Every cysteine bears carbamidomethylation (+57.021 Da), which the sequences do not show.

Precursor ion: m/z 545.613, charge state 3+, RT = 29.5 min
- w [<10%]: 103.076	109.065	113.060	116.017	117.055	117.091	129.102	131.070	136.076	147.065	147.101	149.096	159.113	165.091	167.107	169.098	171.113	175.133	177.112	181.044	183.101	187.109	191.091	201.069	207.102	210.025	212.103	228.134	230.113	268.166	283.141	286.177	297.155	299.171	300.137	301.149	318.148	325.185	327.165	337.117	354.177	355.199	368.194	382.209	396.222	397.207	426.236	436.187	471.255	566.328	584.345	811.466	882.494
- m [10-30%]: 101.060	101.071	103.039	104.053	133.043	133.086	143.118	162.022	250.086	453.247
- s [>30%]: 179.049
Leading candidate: AVQTAILGGAMSVVSAC
Probability: 99%
Modified residues: only the fixed ones; Calculated monoisotopic mass: 1633.8168 Da; Explained intensity: 66%; Bond coverage: 9 of 16; Protein match: Talin rod domain-containing protein 1 (TLNRD1, Q9H1K6); Organism: Homo sapiens; Specificity: one end was not made by the enzyme; Residues the ladder does not order: A1-V2, T4-A5, L7-G9, A10-V13
Annotation:
ion	m/z
y1	179.049
y2	250.086
y3	337.117
y4	436.187
b2	171.113
b3	299.171
b5	471.255
b6	584.345
b9	811.466
b4-H2O	382.209
b5-H2O	453.247
b6-H2O	566.328
a2	143.118
internal SV-CO	159.113
internal SV-H2O	169.098
internal SV	187.109
internal QT-H2O	212.103
internal VQ	228.134
internal QT	230.113
internal TAI-H2O	268.166
internal QTA-H2O	283.141
internal TAI	286.177
internal MSV-H2O	300.137
internal QTA	301.149
internal MSV	318.148
immonium Q	101.071
immonium M	104.053
immonium C(cam)	133.043

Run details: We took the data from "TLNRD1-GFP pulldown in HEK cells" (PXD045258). The sample derives from Homo sapiens. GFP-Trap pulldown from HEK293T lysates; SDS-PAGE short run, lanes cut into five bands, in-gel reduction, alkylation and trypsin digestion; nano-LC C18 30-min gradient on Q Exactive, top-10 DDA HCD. The sample: strain: HEK293T; material: cell lysate; genotype: transient expression of GFP-TLNRD1; treatment: GFP-TLNRD1 bait; medium: DMEM with 10% fetal bovine serum; extract: GFP-Trap pulldown. Digestion of the proteins employed trypsin. For these measurements the instrument was Orbitrap Fusion Lumos and fragmentation was done by HCD.